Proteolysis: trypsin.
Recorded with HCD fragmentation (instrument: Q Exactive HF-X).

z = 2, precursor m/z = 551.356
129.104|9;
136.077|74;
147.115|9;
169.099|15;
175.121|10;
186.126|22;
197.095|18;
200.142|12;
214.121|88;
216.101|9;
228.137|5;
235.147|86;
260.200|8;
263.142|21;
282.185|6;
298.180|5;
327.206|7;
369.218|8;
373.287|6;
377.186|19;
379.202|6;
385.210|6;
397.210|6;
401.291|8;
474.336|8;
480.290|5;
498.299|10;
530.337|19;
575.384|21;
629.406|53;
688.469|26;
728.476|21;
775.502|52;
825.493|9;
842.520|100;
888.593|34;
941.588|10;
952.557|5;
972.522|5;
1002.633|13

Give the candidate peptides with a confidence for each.
  VNLSITTLLK, probability 0.99

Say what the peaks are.
147.115,y1
260.200,y2
373.287,y3
474.336,y4
575.384,y5
688.469,y6
775.502,y7
888.593,y8
1002.633,y9
214.121,b2
327.206,b3
129.104,y1-H2O
197.095,b2-NH3
397.210,b4-NH3
186.126,a2